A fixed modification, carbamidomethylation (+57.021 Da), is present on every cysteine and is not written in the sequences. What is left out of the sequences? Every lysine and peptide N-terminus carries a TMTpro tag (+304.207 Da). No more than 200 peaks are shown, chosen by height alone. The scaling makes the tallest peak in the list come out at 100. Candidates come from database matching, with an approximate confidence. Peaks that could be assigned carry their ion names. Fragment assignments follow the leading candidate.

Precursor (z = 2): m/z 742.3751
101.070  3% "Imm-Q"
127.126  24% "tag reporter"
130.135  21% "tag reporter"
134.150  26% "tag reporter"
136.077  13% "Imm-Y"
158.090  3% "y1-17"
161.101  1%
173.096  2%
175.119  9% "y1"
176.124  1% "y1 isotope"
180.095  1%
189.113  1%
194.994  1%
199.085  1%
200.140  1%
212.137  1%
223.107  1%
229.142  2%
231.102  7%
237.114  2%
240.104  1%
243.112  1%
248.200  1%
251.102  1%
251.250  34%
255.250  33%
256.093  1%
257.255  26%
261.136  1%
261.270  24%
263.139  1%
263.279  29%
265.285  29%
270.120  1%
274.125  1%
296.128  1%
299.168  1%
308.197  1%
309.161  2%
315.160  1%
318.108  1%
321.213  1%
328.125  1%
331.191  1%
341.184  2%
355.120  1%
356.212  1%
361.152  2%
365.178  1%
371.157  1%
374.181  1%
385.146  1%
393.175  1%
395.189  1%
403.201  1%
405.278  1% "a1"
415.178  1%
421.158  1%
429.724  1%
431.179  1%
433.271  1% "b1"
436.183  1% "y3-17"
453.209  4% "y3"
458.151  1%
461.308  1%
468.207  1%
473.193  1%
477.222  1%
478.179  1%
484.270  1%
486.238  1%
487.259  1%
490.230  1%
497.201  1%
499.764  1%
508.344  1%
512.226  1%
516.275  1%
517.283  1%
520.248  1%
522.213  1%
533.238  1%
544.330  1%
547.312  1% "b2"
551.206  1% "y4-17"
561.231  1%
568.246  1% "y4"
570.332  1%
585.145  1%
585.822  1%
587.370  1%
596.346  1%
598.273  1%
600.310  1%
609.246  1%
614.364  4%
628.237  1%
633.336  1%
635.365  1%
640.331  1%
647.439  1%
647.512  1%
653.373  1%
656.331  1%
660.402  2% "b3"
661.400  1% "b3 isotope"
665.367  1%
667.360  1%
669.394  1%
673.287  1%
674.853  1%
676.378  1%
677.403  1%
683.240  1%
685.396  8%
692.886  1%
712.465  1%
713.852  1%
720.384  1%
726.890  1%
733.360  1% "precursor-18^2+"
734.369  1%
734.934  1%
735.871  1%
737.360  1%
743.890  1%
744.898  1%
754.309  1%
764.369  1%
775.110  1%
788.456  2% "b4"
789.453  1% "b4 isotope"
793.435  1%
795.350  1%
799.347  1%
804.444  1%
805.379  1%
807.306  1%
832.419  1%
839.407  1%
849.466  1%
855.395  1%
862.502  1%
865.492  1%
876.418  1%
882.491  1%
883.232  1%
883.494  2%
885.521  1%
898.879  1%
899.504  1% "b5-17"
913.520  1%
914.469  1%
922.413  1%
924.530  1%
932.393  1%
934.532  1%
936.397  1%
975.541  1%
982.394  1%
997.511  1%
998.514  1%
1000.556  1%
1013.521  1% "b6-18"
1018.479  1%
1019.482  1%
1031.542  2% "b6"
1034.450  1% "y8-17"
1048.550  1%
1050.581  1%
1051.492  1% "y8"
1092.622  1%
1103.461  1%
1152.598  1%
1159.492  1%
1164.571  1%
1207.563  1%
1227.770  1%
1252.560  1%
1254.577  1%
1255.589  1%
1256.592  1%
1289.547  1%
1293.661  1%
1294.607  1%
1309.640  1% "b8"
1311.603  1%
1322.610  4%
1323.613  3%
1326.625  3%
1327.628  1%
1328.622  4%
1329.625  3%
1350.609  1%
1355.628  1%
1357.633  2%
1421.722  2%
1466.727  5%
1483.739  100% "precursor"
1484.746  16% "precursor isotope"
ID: QNLQQDYDR, probability 90%
Formula: C56[13C]7H99N17[15N]2O22 | Calculated mass: 1482.7388 Da | Precursor error: -2.1 ppm | Explained intensity: 43%

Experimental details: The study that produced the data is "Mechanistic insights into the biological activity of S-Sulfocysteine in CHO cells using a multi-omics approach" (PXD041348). Sample: Cricetulus griseus. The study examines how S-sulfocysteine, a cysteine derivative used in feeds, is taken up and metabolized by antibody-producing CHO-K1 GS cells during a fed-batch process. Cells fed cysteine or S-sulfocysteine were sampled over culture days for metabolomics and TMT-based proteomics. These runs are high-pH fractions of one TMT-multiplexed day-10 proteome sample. Sample conditions: run type: fraction series; strain: CHO-K1 GS; material: cells; extract: tryptic peptides, high pH reversed-phase fraction; fraction: fraction 1. Proteolysis was carried out with trypsin. Source instrument: timsTOF Pro.